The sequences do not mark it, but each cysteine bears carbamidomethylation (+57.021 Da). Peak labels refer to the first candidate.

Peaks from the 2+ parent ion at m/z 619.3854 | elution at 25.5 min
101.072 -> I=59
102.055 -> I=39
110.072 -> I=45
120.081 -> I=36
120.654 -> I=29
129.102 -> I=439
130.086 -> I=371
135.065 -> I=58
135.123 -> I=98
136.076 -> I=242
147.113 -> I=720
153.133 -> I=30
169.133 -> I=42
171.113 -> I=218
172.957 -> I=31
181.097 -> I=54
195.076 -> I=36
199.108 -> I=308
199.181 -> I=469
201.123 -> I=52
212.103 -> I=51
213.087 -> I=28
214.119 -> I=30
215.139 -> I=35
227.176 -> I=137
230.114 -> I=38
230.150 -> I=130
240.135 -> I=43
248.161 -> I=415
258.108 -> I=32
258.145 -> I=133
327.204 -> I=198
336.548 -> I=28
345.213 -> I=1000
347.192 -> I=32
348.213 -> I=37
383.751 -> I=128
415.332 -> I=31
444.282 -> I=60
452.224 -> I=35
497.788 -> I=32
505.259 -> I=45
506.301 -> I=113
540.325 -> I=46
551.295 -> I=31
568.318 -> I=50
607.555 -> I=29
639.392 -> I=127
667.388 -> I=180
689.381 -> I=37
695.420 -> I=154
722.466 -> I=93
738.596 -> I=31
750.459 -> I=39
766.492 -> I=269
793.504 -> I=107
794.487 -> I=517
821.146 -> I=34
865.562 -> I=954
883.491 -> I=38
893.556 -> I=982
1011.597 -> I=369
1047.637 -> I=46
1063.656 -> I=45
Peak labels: {"y1": 147.113, "y2": 248.161, "y3": 345.213, "y4": 444.282, "y9": 1011.597, "y9(2+)": 506.301, "b2": 227.176, "b6": 695.420, "b6(2+)": 348.213, "b7": 794.487, "b8": 893.556, "y1-H2O": 129.102, "y1-NH3": 130.086, "y2-H2O": 230.150, "y3-H2O": 327.204, "y9-NH3(2+)": 497.788, "a2": 199.181, "a7": 766.492, "a8": 865.562, "internal-PT-CO": 171.113, "internal-PT-H2O": 181.097, "internal-PT": 199.108, "internal-TV": 201.123, "internal-PRNTV": 568.318, "internal-PRNTVV": 667.388}
Leading candidate: LIPRNTVVPTK
Reliability: 0.99
Competing matches: nothing close
Monoisotopic mass: 1236.7554 Da; Error: +0.7 ppm; Explained intensity: 79%; Protein's organism: Mus musculus; Neutral mass: 1236.756 Da

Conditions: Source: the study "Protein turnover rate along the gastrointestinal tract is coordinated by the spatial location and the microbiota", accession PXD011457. The sample is from Mus musculus. Sample details: treatment: germ-free. Protease used: trypsin. Which fragmentation method? HCD.